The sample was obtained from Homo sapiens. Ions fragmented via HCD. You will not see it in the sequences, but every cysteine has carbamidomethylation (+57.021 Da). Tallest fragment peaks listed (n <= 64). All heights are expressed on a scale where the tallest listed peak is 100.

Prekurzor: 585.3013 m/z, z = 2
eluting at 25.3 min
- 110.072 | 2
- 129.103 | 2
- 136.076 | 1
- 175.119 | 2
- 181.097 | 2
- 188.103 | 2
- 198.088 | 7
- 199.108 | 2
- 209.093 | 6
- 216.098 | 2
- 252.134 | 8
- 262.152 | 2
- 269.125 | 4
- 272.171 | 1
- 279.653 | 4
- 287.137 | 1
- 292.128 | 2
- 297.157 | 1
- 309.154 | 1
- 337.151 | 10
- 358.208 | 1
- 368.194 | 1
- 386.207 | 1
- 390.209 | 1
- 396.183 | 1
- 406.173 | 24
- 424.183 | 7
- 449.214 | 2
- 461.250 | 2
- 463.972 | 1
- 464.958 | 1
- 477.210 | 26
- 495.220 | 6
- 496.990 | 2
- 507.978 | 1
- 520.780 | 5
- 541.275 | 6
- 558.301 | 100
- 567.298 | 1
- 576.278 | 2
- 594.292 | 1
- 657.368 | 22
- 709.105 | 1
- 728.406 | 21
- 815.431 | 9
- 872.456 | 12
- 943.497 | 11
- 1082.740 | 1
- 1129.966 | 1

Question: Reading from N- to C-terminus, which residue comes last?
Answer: That is arginine (R).

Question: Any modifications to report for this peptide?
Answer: No, there is none to report.

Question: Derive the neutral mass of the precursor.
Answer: 1168.588 Da, from (m/z − 1.00728) × 2.

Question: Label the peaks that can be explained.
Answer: {"y1": 175.119, "y2": 262.152, "y3": 390.209, "y4": 461.250, "y5": 558.301, "y6": 657.368, "y7": 728.406, "y8": 815.431, "y9": 872.456, "y10": 943.497, "y11++": 520.780, "y5-NH3": 541.275, "b2-H2O": 209.093, "b4-H2O": 337.151, "b5-H2O": 424.183, "b6-H2O": 495.220, "b7-H2O": 594.292, "a2": 199.108, "internal QS-CO": 188.103, "internal QS-H2O": 198.088, "internal QS": 216.098, "internal AQS-H2O": 269.125, "internal AQS": 287.137, "internal PAQ": 297.157}

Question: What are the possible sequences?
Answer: EPAGSAVPAQSR, probability 0.99

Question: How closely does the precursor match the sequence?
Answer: The error is +3.8 ppm, given a calculated m/z of 585.2991.

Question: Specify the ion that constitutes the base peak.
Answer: The m/z 558.301 peak is y5, meaning the last 5 residues (PAQSR), charge 1+.